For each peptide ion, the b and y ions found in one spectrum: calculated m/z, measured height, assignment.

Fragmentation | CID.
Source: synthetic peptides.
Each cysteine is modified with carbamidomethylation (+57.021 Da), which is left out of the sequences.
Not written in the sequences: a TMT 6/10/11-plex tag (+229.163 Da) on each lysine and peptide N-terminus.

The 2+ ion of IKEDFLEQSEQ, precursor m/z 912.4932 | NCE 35
'343.254' '0.03' b_1
'363.151' '0.01' y_3
'491.210' '0.03' y_4
'546.329' '0.12' b_5²⁺
'602.871' '0.17' b_6²⁺
'620.252' '0.02' y_5
'667.392' '0.56' b_7²⁺
'700.512' '0.08' b_2
'731.421' '0.99' b_8²⁺
'733.336' '0.03' y_6
'774.937' '0.34' b_9²⁺
'829.555' '0.14' b_3
'839.459' '1.00' b_10²⁺
'880.405' '0.11' y_7
'944.582' '0.58' b_4
'1091.650' '0.12' b_5
'1204.734' '0.21' b_6
'1333.777' '0.25' b_7
'1461.835' '0.08' b_8
'1481.732' '0.05' y_10
'1548.867' '0.02' b_9
'1677.910' '0.03' b_10

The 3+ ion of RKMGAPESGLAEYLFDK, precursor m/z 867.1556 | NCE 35
'372.268' '0.02' b_2²⁺
'376.276' '0.52' y_1
'386.271' '0.01' b_1
'437.788' '0.02' b_3²⁺
'457.763' '0.01' y_5²⁺
'466.299' '0.02' b_4²⁺
'491.303' '0.12' y_2
'501.818' '0.03' b_5²⁺
'550.344' '0.02' b_6²⁺
'614.865' '0.28' b_7²⁺
'638.371' '0.28' y_3
'658.381' '0.05' b_8²⁺
'686.372' '0.03' y_10²⁺
'686.892' '0.16' b_9²⁺
'743.529' '0.35' b_2
'750.893' '0.02' y_11²⁺
'751.455' '0.22' y_4
'778.953' '0.29' b_11²⁺
'799.419' '0.02' y_12²⁺
'834.938' '0.24' y_13²⁺
'843.474' '0.64' b_12²⁺
'874.570' '0.02' b_3
'914.518' '0.25' y_5
'925.006' '0.44' b_13²⁺
'931.591' '0.02' b_4
'981.548' '0.36' b_14²⁺
'1002.628' '0.08' b_5
'1043.561' '0.11' y_6
'1055.082' '0.15' b_15²⁺
'1099.681' '0.01' b_6
'1107.598' '0.03' y_16²⁺
'1112.595' '1.00' b_16²⁺
'1114.598' '0.16' y_7
'1227.682' '0.03' y_8
'1228.724' '0.05' b_7
'1284.704' '0.03' y_9
'1315.756' '0.01' b_8
'1371.736' '0.06' y_10
'1372.777' '0.05' b_9
'1556.898' '0.01' b_11
'1597.831' '0.02' y_12

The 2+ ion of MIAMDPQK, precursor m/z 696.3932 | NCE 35
'361.211' '0.09' b_1
'376.276' '0.10' y_1
'474.295' '0.09' b_2
'504.334' '0.01' y_2
'545.332' '0.09' b_3
'601.387' '1.00' y_3
'676.372' '0.06' b_4
'716.414' '0.03' y_4
'791.399' '0.91' b_5
'847.455' '0.03' y_5
'918.492' '0.07' y_6
'1016.511' '0.01' b_7
'1031.576' '0.05' y_7

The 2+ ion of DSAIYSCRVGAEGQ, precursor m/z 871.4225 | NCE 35
'345.197' '0.25' b_1
'404.178' '0.07' y_4
'432.229' '0.12' b_2
'503.266' '0.33' b_3
'560.267' '0.01' y_6
'591.792' '0.14' b_8²⁺
'616.350' '0.37' b_4
'641.327' '0.04' b_9²⁺
'655.812' '0.01' y_12²⁺
'669.837' '0.07' b_10²⁺
'699.328' '0.03' y_13²⁺
'705.356' '0.12' b_11²⁺
'716.369' '0.05' y_7
'769.877' '1.00' b_12²⁺
'779.414' '0.28' b_5
'798.388' '0.33' b_13²⁺
'876.399' '0.03' y_8
'963.431' '0.26' y_9
'1026.476' '0.04' b_7
'1126.495' '0.43' y_10
'1182.578' '0.03' b_8
'1239.579' '0.18' y_11
'1281.646' '0.02' b_9
'1310.616' '0.11' y_12
'1397.648' '0.34' y_13
'1409.704' '0.02' b_11

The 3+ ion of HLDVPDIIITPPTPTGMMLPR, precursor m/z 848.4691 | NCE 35
'272.172' '0.02' y_2
'298.174' '0.01' b_3²⁺
'451.733' '0.02' y_8²⁺
'453.748' '0.11' b_6²⁺
'510.290' '0.29' b_7²⁺
'550.783' '0.01' y_10²⁺
'566.832' '0.29' b_8²⁺
'595.340' '0.03' b_3
'599.310' '1.00' y_11²⁺
'623.374' '0.27' b_9²⁺
'649.833' '0.11' y_12²⁺
'673.898' '0.42' b_10²⁺
'694.409' '0.10' b_4
'706.375' '0.03' y_13²⁺
'722.424' '0.04' b_11²⁺
'821.474' '0.02' b_13²⁺
'902.459' '0.05' y_8
'906.488' '0.03' b_6
'1019.572' '0.08' b_7
'1080.076' '0.03' b_18²⁺
'1100.559' '0.08' y_10
'1132.656' '0.07' b_8
'1136.618' '0.12' b_19²⁺
'1197.612' '0.50' y_11
'1245.740' '0.06' b_9
'1298.660' '0.13' y_12
'1346.788' '0.16' b_10
'1411.744' '0.02' y_13

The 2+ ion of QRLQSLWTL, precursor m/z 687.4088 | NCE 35
'233.150' '0.04' y_2
'358.229' '0.03' b_1
'378.240' '0.05' b_4²⁺
'419.229' '0.02' y_3
'421.756' '0.10' b_5²⁺
'478.298' '0.35' b_6²⁺
'514.330' '0.06' b_2
'532.313' '0.02' y_4
'571.338' '1.00' b_7²⁺
'621.861' '0.72' b_8²⁺
'627.414' '0.03' b_3
'755.473' '0.09' b_4
'842.505' '0.05' b_5
'955.589' '0.31' b_6
'1016.589' '0.05' y_8
'1141.668' '0.18' b_7
'1242.716' '0.01' b_8

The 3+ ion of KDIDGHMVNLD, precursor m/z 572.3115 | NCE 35
'247.129' '0.04' y_2
'351.731' '0.22' b_2²⁺
'361.172' '0.04' y_3
'465.787' '0.37' b_4²⁺
'494.297' '0.07' b_5²⁺
'562.827' '0.22' b_6²⁺
'628.347' '0.41' b_7²⁺
'677.881' '1.00' b_8²⁺
'734.903' '0.30' b_9²⁺
'785.361' '0.04' y_7

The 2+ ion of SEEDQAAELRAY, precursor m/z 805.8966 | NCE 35
'253.118' '0.04' y_2
'317.202' '0.03' b_1
'409.219' '0.05' y_3
'446.245' '0.11' b_2
'522.303' '0.58' y_4
'575.287' '0.13' b_3
'651.346' '0.05' y_5
'679.841' '0.46' b_10²⁺
'690.314' '1.00' b_4
'715.360' '0.14' b_11²⁺
'722.383' '0.07' y_6
'793.420' '0.06' y_7
'818.373' '0.14' b_5
'889.410' '0.20' b_6
'921.479' '0.89' y_8
'960.447' '0.22' b_7
'1036.506' '0.16' y_9
'1089.490' '0.65' b_8
'1165.548' '0.14' y_10
'1202.574' '0.08' b_9
'1294.591' '0.06' y_11

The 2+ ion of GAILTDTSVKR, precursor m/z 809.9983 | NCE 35
'287.192' '0.06' b_1
'358.229' '0.19' b_2
'410.266' '0.06' y_5²⁺
'471.313' '0.27' b_3
'532.377' '0.04' y_2
'574.845' '0.03' y_8²⁺
'584.397' '0.20' b_4
'631.445' '0.05' y_3
'666.906' '0.01' y_10²⁺
'685.445' '0.10' b_5
'718.477' '0.07' y_4
'722.942' '0.14' b_10²⁺
'800.472' '0.96' b_6
'819.525' '1.00' y_5
'901.519' '0.03' b_7
'934.552' '0.11' y_6
'988.551' '0.02' b_8
'1035.600' '0.21' y_7
'1087.620' '0.05' b_9
'1148.684' '0.26' y_8
'1261.768' '0.11' y_9
'1332.805' '0.02' y_10
'1444.878' '0.18' b_10

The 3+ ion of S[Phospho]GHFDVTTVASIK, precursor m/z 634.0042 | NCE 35
'376.276' '0.86' y_1
'427.176' '0.07' b_5²⁺
'476.710' '0.13' b_6²⁺
'489.360' '0.34' y_2
'524.334' '0.01' y_8²⁺
'527.234' '0.08' b_7²⁺
'576.392' '0.57' y_3
'577.758' '0.23' b_8²⁺
'591.249' '0.06' b_3
'627.292' '0.02' b_9²⁺
'647.429' '0.61' y_4
'662.810' '1.00' b_10²⁺
'706.326' '0.22' b_11²⁺
'746.497' '0.10' y_5
'762.868' '0.23' b_12²⁺
'847.545' '0.05' y_6
'853.344' '0.02' b_5
'948.593' '0.03' y_7
'952.413' '0.04' b_6

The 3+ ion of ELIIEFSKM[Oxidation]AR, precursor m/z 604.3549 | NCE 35
'492.779' '0.43' y_6²⁺
'585.381' '0.29' b_3
'709.937' '0.14' b_8²⁺
'818.973' '0.14' b_10²⁺
'827.508' '1.00' b_5